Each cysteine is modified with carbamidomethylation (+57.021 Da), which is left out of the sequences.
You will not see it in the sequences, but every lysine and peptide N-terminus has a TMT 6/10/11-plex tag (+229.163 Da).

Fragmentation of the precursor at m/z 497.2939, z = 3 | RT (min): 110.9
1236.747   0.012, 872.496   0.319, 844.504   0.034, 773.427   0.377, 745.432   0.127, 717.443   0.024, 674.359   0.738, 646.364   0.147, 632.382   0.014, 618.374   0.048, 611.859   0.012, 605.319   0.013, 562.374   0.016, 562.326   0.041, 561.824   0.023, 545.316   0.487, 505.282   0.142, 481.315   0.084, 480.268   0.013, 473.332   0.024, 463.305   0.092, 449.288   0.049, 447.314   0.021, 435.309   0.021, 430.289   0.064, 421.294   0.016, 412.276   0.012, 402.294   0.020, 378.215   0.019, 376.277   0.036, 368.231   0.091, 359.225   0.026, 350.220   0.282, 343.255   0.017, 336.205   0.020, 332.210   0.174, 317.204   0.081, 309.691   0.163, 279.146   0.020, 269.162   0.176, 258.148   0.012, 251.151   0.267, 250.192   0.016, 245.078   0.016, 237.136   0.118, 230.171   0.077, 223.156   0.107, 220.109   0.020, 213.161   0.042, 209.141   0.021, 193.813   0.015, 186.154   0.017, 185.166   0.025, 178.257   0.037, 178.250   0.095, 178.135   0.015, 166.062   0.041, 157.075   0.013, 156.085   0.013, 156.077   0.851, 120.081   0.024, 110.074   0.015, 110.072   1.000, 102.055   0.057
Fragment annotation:
imm. E 102.055
imm. H 110.072
y1 156.077
int(LV-CO) 185.166
int(VH-CO) 209.141
int(LV) 213.161
whole tag 230.171
int(VH) 237.136
int(DE) 245.078
y2-H2O 251.151
y2 269.162
y5²⁺ 309.691
b1 317.204
int(VVH) 336.205
y3-H2O 350.220
y6²⁺ 359.225
y3 368.231
a2 402.294
b2-H2O 412.276
b2 430.289
int(VVHL) 449.288
y4-H2O 463.305
y4 481.315
b7²⁺ 505.282
b3 545.316
b8²⁺ 561.824
y5 618.374
a4 646.364
b4 674.359
y6 717.443
p²⁺ 745.432
b5 773.427
a6 844.504
b6 872.496
Shortlist:
* SLDEVVHLVLH (prob. 0.99)
Elemental formula: C65[13C]4H113N16[15N]O19
Calculated monoisotopic mass: 1488.8503 Da
Mass error: +6.4 ppm
Explained intensity: 87%
Source protein: Glycerol operon regulatory protein (Dhaf_4386, B8FVI9)
Position in protein: 97-107
Termini: one end was not made by the enzyme
Residues the ladder does not order: none

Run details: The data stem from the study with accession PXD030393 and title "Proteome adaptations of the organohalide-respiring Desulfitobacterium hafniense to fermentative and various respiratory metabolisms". The sample analysed here came from Desulfitobacterium hafniense DCB-2. Experimental condition: strain: DCB-2; material: cells; extract: OFF-Gel peptide fraction; fraction: 05. Digested with trypsin. Acquisition: HCD on Orbitrap Fusion Lumos.